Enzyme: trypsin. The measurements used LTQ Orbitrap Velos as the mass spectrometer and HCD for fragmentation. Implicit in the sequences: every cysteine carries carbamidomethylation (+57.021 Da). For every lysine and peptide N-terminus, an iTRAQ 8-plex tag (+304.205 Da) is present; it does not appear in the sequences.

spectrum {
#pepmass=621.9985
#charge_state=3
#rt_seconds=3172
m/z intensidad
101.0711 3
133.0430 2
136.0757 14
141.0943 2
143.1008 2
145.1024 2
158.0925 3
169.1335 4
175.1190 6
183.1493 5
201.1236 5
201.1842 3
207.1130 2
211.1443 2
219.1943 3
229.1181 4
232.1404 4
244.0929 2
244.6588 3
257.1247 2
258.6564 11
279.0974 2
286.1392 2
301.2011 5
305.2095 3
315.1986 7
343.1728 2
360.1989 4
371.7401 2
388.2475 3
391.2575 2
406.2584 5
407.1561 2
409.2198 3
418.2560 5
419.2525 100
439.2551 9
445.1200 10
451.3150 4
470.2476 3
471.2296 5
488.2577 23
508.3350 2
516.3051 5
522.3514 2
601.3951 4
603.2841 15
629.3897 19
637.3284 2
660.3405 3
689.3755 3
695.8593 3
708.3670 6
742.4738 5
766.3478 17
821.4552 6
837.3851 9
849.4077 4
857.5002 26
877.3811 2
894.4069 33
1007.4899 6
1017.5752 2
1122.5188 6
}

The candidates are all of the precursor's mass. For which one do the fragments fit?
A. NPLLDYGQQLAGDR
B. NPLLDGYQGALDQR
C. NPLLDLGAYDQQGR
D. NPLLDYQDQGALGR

Answer: C
Matched ions (b and y): 8 for A, 8 for B, 15 for C and 9 for D.

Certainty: almost certain
Marked peaks:
y1	175.1190
y2	232.1404
y3	360.1989
y4	488.2577
y5	603.2841
y6	766.3478
y7	837.3851
y8	894.4069
y9	1007.4899
y10	1122.5188
b1	419.2525
b2	516.3051
b3	629.3897
b4	742.4738
b5	857.5002
y1-17	158.0925
y3-17	343.1728
y4-18	470.2476
y4-17	471.2296
y8-17	877.3811
a1	391.2575
a3	601.3951
int(PL-28)	183.1493
int(LD-28)	201.1236
int(PL)	211.1443
int(LD)	229.1181
int(DQ)	244.0929
int(QQ)	257.1247
int(YD)	279.0974
int(DLG)	286.1392
int(YDQ)	407.1561
int(PLLD)	439.2551
Q immonium	101.0711
Y immonium	136.0757
intact tag	305.2095